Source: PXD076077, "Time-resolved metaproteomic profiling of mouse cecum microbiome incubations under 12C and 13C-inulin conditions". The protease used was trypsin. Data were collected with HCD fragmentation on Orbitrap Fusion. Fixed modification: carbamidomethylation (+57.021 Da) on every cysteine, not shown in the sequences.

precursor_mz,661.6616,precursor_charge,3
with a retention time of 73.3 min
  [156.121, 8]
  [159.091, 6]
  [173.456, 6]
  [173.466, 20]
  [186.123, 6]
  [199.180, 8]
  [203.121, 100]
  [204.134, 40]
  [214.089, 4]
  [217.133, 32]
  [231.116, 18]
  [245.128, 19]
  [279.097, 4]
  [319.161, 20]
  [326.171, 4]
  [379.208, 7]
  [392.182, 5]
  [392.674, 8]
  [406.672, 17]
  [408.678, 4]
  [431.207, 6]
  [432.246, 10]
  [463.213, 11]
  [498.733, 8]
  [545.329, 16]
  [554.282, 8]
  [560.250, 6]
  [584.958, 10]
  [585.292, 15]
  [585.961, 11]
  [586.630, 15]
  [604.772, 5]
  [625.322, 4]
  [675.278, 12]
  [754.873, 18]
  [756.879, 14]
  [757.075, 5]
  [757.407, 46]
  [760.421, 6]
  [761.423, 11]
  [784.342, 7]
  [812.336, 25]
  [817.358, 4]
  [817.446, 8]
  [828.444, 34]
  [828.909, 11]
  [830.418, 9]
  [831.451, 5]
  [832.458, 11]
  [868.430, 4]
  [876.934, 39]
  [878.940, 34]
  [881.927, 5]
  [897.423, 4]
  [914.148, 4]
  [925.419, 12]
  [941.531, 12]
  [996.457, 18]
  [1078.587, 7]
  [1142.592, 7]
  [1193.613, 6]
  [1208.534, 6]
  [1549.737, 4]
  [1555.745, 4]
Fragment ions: 204.13 is y2, 319.16 is y3, 432.25 is y4, 545.33 is y5, 757.41 is y7, 379.21 is y7(2+), 828.44 is y8, 941.53 is y9, 1078.59 is y10, 1193.61 is y11, 754.87 is y13(2+), 876.93 is y15(2+), 584.96 is y15(3+), 231.12 is b2, 186.12 is y2-H2O, 203.12 is a2, 217.13 is int(PF-CO), 245.13 is int(PF), 326.17 is int(PDL), 431.21 is int(PFW), 554.28 is int(PDLLD), 560.25 is int(PFWE), 675.28 is int(PFWED), 812.34 is int(PFWEDH), 159.09 is imm. W, 585.29 is y15(3+)+i
Peptide matches:
1. VMPFWEDHIAPDLLDGK - 0.99
Modified residues: none | Theoretical neutral mass: 1981.9608 Da | Mass error: +1.1 ppm | Bonds covered: 11 of 16 | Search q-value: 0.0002 | Observed mass: 1981.963 Da